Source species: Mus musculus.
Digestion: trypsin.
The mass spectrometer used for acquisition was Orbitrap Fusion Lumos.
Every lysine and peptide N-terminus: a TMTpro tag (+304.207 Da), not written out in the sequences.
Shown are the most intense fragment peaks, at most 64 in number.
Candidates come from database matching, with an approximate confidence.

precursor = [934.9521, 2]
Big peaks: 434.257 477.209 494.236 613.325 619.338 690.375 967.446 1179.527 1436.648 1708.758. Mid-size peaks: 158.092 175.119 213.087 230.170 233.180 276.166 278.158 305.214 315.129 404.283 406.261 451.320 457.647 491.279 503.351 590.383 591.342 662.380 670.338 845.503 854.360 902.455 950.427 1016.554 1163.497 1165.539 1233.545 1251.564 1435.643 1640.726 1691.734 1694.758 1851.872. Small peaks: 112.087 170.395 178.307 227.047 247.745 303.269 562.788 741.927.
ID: EGQAPDLGTSDW[Dioxidation]TR
Reliability: very likely
Error: +1.3 ppm | Explained intensity: 60% | Precursor neutral mass: 1867.890 Da | Order not shown by the fragments: P5-D6, G8-D11
Peak labels: 175.119: y1; 276.166: y2; 494.236: y3; 854.360: y7; 967.446: y8; 1179.527: y10; 1435.643: y13; 434.257: b1; 491.279: b2; 619.338: b3; 690.375: b4; 902.455: b6; 158.092: y1-NH3; 477.209: y3-NH3; 950.427: y8-NH3; 1233.545: y11-NH3; 406.261: a1; 591.342: a3; 662.380: a4; 213.087: int(PD); 112.087: immonium R-NH3; 305.214: intact tag